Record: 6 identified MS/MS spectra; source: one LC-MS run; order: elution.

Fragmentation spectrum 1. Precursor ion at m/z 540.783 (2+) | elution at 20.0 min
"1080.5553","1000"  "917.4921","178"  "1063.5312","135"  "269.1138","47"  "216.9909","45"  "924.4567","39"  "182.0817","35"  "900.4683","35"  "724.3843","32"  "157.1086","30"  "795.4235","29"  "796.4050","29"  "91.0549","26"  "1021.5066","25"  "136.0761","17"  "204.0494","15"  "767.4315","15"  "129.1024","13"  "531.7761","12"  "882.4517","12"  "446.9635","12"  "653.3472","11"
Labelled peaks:
y1+	182.0817
y2+	269.1138
y8+	796.4050
y9+	924.4567
b6-NH3+	653.3472
b7-NH3+	724.3843
b8-NH3+	795.4235
b9-NH3+	882.4517
parent-H2O++	531.7761
parent+	1080.5553
Y immonium	136.0761
Top candidate: RQAARSAASY (0.90)
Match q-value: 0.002; Taxon: Homo sapiens

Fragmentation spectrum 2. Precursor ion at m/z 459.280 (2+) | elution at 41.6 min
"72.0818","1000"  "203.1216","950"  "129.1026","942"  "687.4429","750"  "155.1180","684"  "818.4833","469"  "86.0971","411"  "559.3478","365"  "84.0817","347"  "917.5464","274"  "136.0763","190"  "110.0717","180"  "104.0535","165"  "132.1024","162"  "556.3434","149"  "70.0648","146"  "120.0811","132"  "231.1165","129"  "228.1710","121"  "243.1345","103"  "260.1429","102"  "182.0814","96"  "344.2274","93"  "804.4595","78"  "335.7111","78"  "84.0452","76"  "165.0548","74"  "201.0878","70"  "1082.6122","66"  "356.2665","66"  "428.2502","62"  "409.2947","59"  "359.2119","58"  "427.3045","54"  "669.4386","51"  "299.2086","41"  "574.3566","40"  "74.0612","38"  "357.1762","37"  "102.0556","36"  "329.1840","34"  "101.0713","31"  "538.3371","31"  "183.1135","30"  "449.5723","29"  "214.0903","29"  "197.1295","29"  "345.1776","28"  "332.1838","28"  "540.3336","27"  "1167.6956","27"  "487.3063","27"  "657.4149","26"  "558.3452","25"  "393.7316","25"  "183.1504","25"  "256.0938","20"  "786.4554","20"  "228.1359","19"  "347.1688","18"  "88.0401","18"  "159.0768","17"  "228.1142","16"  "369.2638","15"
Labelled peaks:
y1+	132.1024
y3+	332.1838
y5+	559.3478
y6+	687.4429
y6++	344.2274
y7+	818.4833
b2+	231.1165
b3+	359.2119
b6+	657.4149
b7+	786.4554
b7++	393.7316
y2-H2O+	243.1345
y6-H2O+	669.4386
y6-NH3++	335.7111
a2+	203.1216
parent+	917.5464
int. AE	201.0878
int. KV	228.1710
int. MK	260.1429
int. VKA	299.2086
int. KAE	329.1840
int. KVK	356.2665
int. KVKA	427.3045
int. VKAE	428.2502
int. MKVK	487.3063
V immonium	72.0818
E-H2O immonium	84.0452
K-NH3 immonium	84.0817
L/I immonium	86.0971
E immonium	102.0556
M immonium	104.0535
Top candidate: VMKVKAEL (0.99)
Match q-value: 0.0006; Taxon: Homo sapiens

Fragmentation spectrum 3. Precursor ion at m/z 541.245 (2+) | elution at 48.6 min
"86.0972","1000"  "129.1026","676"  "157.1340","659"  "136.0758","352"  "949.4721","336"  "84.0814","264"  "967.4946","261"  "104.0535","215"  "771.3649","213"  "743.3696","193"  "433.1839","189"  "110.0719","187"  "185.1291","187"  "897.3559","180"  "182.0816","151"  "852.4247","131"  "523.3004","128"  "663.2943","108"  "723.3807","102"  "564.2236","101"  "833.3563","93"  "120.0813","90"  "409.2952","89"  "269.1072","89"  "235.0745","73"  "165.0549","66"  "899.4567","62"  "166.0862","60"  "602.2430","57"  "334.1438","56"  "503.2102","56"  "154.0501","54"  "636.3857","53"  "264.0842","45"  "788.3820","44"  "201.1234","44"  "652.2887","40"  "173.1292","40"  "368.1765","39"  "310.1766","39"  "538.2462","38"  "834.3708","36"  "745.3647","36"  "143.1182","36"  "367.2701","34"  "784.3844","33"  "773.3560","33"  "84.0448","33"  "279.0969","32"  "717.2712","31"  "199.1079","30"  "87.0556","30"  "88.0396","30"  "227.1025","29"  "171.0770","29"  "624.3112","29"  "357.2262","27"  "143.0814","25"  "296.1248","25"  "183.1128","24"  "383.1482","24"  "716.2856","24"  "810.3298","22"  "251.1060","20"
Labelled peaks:
y1+	182.0816
y2+	296.1248
y3+	433.1839
y4+	564.2236
y5+	663.2943
y6+	810.3298
y7+	897.3559
b2+	185.1291
y2-NH3+	279.0969
a2+	157.1340
int. LS-CO	173.1292
int. LS-H2O	183.1128
int. LS	201.1234
int. SM(+15.99)	235.0745
int. MH	269.1072
int. SM(+15.99)V	334.1438
int. VMH	368.1765
int. MHN	383.1482
L/I immonium	86.0972
N immonium	87.0556
M immonium	104.0535
H immonium	110.0719
Y immonium	136.0758
Top candidate: ALSM(+15.99)VMHNY (0.99)
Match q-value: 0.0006; Taxon: Homo sapiens

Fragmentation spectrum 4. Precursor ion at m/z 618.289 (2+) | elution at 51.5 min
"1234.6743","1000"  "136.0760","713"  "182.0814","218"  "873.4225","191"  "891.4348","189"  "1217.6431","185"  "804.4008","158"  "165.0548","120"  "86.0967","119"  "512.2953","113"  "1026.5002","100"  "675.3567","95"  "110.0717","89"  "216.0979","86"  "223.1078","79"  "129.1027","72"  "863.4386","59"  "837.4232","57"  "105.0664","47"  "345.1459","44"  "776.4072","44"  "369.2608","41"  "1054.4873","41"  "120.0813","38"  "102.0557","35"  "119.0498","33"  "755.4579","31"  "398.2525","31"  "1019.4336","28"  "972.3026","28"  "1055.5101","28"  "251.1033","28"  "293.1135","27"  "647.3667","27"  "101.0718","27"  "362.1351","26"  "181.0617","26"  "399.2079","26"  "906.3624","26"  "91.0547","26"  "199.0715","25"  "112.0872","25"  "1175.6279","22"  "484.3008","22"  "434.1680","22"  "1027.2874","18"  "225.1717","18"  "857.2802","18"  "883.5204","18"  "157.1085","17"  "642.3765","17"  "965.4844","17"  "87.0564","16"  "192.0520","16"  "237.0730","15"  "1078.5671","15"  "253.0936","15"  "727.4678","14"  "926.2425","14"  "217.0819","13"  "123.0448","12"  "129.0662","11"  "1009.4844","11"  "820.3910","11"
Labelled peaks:
y1+	182.0814
y2+	345.1459
b3+	399.2079
b4+	512.2953
b5+	675.3567
b6+	804.4008
b7+	891.4348
b8+	1054.4873
b7-H2O+	873.4225
a4+	484.3008
a5+	647.3667
a6+	776.4072
a7+	863.4386
a8+	1026.5002
int. ES-H2O	199.0715
int. ES	217.0819
int. SY-CO	223.1078
int. SY	251.1033
int. YE	293.1135
L/I immonium	86.0967
N immonium	87.0564
Q immonium	101.0718
E immonium	102.0557
R-NH3 immonium	112.0872
Y immonium	136.0760
Top candidate: RNQLYESYY (0.99)
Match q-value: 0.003; Taxon: Homo sapiens

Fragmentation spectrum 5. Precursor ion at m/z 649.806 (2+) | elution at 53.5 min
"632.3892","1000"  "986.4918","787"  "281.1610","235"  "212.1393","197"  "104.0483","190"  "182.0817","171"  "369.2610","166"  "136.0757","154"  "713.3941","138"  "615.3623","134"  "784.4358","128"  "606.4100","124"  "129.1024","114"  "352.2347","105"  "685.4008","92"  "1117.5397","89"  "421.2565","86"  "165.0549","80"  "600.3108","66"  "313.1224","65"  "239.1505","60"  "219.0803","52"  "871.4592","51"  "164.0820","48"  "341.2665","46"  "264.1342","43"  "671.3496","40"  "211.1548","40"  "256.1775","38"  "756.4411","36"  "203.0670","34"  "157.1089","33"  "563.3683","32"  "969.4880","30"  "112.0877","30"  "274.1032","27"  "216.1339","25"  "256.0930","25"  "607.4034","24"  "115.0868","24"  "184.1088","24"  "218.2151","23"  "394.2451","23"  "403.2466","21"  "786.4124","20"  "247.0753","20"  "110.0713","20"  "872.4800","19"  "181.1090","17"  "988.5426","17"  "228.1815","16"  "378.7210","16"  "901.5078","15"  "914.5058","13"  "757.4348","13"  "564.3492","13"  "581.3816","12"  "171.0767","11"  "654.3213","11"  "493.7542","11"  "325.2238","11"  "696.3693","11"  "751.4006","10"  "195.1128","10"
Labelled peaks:
y1+	182.0817
y2+	313.1224
b5+	600.3108
b6+	713.3941
b7+	784.4358
b8+	871.4592
b9+	986.4918
b9++	493.7542
b10+	1117.5397
b6-NH3+	696.3693
a6+	685.4008
a7+	756.4411
int. ASD-H2O	256.0930
int. ASD	274.1032
R-NH3 immonium	112.0877
Y immonium	136.0757
Top candidate: LSRENLASDMY (0.99)
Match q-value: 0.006; Taxon: Homo sapiens

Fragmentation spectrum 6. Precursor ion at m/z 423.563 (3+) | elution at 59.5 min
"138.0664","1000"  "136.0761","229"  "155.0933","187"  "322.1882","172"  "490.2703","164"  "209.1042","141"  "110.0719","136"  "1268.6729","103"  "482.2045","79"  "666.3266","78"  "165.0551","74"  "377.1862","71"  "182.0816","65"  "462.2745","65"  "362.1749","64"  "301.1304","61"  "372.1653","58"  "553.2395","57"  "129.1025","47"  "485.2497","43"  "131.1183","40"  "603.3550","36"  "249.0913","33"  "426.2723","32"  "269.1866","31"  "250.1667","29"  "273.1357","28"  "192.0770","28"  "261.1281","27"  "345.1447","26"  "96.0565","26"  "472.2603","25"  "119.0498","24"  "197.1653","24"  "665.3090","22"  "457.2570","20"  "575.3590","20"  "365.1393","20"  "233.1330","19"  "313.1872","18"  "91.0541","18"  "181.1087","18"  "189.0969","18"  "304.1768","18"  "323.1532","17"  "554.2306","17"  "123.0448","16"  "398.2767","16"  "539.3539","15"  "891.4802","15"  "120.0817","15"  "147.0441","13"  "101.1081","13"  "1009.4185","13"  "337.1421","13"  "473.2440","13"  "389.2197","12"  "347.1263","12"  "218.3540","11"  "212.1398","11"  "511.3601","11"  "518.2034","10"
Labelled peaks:
y1+	182.0816
y2+	345.1447
y3+	482.2045
y4+	553.2395
y5+	666.3266
b3+	377.1862
b3++	189.0969
b4+	490.2703
b5+	603.3550
b2-H2O+	212.1398
b3-CH4SO+	313.1872
b4-CH4SO+	426.2723
b4-H2O+	472.2603
b4-NH3+	473.2440
b5-CH4SO+	539.3539
a1+	101.1081
a4+	462.2745
a5+	575.3590
parent+	1268.6729
int. IAH	322.1882
int. TM(+15.99)L	362.1749
int. AHY	372.1653
int. IAHY	485.2497
H immonium	110.0719
Y immonium	136.0761
Top candidate: KTM(+15.99)LLIAHYY (0.99)
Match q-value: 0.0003; Taxon: Homo sapiens

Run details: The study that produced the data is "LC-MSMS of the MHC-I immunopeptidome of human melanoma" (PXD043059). The sample was sourced from Homo sapiens. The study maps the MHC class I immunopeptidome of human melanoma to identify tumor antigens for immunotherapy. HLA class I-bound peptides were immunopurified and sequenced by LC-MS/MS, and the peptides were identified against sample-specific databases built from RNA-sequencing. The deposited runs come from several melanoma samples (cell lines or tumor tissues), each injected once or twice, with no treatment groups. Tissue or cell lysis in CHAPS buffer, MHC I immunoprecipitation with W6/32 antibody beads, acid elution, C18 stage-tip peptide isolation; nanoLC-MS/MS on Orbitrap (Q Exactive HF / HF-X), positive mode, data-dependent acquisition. Conditions of this sample: extract: MHC class I immunoprecipitated peptides. Enzyme: none (no digestion step).